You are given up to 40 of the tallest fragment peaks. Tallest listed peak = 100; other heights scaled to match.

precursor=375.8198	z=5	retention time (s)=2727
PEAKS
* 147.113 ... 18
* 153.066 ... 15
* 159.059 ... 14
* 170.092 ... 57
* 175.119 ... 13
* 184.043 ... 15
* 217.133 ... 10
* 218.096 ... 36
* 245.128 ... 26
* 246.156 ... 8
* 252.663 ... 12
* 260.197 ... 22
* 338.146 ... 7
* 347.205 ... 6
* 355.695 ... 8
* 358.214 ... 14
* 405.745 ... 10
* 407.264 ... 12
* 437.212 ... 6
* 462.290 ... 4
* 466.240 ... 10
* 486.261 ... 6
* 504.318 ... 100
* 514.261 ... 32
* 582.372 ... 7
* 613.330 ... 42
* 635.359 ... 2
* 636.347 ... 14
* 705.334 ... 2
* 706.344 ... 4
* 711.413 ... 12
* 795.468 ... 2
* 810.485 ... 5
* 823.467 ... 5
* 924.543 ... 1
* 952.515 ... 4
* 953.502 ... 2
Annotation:
y1 +K: 147.11
y5: 582.37
y6 +E: 711.41
y7 +V: 810.49
y7++: 405.75
y8++ +L: 462.29
b4: 514.26
b5 +V: 613.33
b6++ +P: 355.70
b7 +L: 823.47
b8 +E: 952.52
y6-H2O++: 347.21
a7: 795.47
internal EAH: 338.15
internal VEAH: 437.21
Assignment: VREEVPLELVEAHVKK 99%
Mods: none
Molecular formula: C84H143N23O25
Error: +0.0 ppm
Matched intensity: 30%
Cleavages seen: 9 of 15
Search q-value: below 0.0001
Taxon: Mus musculus
Order not shown by the fragments: V1-E4, A12-K15

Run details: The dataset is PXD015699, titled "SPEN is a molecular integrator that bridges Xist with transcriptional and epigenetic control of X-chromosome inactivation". The sample derives from Mus musculus. Conditions of this sample: material: nuclear extract; extract: GFP-trap immunoprecipitate. The protease used was trypsin. The peptide ions were fragmented by HCD; the mass spectrometer was Q Exactive HF-X.